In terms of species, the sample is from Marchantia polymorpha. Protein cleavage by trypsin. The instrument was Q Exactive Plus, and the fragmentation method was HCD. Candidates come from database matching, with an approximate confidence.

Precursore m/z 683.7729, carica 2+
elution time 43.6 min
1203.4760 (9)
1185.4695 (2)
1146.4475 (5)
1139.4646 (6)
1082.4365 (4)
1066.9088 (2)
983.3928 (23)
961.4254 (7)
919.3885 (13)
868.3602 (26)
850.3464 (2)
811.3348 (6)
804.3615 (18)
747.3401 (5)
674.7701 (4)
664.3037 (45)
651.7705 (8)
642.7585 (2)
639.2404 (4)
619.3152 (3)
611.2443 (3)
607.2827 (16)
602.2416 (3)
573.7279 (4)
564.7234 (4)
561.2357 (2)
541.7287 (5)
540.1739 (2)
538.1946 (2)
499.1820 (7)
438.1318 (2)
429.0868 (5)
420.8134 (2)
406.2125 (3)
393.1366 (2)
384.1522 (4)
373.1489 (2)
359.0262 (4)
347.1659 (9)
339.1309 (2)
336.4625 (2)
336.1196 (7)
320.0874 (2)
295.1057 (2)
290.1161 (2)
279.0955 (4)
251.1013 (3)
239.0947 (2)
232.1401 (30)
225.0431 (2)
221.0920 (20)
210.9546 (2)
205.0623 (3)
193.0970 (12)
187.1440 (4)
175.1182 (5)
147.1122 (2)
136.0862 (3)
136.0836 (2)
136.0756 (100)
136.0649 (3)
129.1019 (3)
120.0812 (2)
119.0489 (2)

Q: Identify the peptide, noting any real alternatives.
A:
1) YGYDGM[Oxidation]GPYDGR (confidence 99%)

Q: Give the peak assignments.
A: 136.0756 = immonium Y; 175.1182 = y1; 193.0970 = a2; 205.0623 = int. GM[Oxidation]; 221.0920 = b2; 232.1401 = y2; 251.1013 = int. YD-CO; 279.0955 = int. YD; 336.1196 = int. GYD; 347.1659 = y3; 384.1522 = b3; 393.1366 = int. GYDG; 499.1820 = b4; 538.1946 = b5-H2O; 541.7287 = y10-CH4SO++; 564.7234 = y10-H2O++; 573.7279 = y10++; 602.2416 = y11++; 607.2827 = y5; 639.2404 = b6-CH4SO; 651.7705 = precursor-CH4SO++; 664.3037 = y6; 674.7701 = precursor-H2O++; 747.3401 = y7-CH4SO; 804.3615 = y8-CH4SO; 811.3348 = y7; 850.3464 = y8-H2O; 868.3602 = y8; 919.3885 = y9-CH4SO; 983.3928 = y9; 1146.4475 = y10; 1185.4695 = y11-H2O; 1203.4760 = y11

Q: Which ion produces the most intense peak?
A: m/z 136.0756 is due to immonium Y, that is, the immonium ion of tyrosine.

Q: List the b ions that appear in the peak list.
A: b2, b3 and b4.

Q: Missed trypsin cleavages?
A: Missed cleavages: none.